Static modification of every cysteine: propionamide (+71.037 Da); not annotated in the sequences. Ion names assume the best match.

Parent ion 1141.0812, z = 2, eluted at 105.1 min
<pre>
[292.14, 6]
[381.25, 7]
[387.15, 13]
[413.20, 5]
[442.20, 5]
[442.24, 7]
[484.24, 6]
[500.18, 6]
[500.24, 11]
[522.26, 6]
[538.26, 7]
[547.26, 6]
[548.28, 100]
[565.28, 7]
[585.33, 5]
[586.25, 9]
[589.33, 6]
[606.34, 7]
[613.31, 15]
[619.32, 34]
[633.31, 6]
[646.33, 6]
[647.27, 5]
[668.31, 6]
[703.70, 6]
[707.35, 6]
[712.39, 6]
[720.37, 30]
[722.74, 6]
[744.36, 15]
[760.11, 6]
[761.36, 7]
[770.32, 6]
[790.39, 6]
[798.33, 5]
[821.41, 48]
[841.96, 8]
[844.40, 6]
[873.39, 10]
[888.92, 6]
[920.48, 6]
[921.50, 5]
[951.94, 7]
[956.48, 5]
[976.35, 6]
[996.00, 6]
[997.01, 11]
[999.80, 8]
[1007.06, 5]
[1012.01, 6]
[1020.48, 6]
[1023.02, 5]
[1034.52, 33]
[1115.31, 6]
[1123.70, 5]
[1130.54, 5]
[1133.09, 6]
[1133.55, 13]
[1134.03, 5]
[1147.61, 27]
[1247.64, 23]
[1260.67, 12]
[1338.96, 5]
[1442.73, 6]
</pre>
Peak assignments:
548.28 y4+
619.32 y5+ +A
720.37 y6+ +T
821.41 y7+ +T
920.48 y8+ +V
1034.52 y9+ +N
1147.61 y10+ +L
1260.67 y11+ +L
387.15 b4+
500.24 b5+ +I
613.31 b6+ +L
744.36 b7+ +M
873.39 b8+ +E
1020.48 b9+ +F
1133.55 b10+ +L
996.00 y17-H2O++
1442.73 b13-NH3+
Candidate peptides: {"GDVDILMEFLLNVTTAPEFR selected as M+1": "90%"}
Elemental formula: C103H162N24O32S
Monoisotopic mass: 2279.1508 Da
Cleavages seen: 13 of 19
Protein: Cytochrome b-c1 complex subunit 2, mitochondrial (UQCRC2, P22695)
Residues: 128-147
Taxon: Homo sapiens
Order not fixed by the main ion series: G1-D4, P17-R20

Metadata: The specimen is from Homo sapiens. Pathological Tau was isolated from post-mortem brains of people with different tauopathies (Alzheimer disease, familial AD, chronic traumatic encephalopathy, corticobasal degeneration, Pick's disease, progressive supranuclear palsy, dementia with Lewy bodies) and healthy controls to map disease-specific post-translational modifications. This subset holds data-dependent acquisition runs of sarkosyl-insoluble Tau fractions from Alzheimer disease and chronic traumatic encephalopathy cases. Recorded for this sample: material: cerebral cortex; clinical group: Alzheimer disease; extract: sarkosyl-insoluble fraction. Protease used: trypsin. Instrument | timsTOF Pro.